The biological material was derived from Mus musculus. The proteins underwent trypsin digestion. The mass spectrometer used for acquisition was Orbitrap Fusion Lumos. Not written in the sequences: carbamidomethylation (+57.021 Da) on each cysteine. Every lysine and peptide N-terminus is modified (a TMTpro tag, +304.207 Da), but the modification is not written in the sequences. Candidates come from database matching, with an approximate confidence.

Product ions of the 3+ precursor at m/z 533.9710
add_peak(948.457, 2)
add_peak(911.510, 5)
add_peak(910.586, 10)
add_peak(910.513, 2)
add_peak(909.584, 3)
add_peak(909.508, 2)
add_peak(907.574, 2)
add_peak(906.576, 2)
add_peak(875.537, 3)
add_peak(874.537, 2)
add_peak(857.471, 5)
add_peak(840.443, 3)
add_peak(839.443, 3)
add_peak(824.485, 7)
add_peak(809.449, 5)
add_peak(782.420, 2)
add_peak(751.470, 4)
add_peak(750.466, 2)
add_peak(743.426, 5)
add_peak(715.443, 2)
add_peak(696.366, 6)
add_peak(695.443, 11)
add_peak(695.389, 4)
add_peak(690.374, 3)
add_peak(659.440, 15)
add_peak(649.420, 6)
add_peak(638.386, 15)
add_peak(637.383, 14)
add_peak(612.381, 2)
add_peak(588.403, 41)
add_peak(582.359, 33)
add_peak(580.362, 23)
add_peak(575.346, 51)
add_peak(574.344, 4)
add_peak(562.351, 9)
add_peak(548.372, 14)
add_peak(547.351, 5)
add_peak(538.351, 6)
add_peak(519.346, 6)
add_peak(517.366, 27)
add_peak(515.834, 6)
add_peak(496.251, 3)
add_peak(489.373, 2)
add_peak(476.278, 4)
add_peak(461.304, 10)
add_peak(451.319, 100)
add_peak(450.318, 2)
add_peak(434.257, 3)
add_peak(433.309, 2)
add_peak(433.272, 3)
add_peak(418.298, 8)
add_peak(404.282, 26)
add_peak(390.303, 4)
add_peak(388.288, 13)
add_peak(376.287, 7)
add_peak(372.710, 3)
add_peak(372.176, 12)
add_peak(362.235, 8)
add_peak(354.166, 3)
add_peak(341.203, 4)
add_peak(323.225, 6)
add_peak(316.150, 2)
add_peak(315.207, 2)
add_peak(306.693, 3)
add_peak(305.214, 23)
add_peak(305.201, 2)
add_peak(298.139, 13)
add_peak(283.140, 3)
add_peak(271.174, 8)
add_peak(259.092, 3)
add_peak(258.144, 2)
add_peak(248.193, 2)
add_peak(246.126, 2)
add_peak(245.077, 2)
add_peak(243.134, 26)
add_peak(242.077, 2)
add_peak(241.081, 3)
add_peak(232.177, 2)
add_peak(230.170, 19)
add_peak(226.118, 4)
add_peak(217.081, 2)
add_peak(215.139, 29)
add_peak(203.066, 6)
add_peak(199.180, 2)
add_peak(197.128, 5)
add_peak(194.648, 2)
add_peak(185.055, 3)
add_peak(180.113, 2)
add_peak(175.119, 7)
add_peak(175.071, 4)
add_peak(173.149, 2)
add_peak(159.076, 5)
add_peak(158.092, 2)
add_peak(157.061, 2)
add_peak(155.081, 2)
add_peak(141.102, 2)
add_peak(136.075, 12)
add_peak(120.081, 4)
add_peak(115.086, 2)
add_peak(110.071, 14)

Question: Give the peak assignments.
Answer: 451.319 -> y1 +K, 580.362 -> y2 +E, 362.235 -> b1 +G, 461.304 -> b2 +V, 575.346 -> b3 +N, 857.471 -> b6 +PAN, 562.351 -> y2-18, 433.309 -> a2, 547.351 -> a3, 283.140 -> NPA internal, 136.075 -> imm(Y), 305.214 -> whole tag

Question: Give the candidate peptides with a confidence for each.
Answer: GVNPANYEK (confidence 99%)

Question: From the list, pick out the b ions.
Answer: b1, b2, b3 and b6.

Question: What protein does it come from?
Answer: ADP-ribosylhydrolase ARH1 (Adprh, P54923), residues 327 to 335.

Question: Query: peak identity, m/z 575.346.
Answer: The peak at m/z 575.346 is the ion b3, which here means the first 3 residues (GVN), charge 1+.

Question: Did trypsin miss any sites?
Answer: It has none.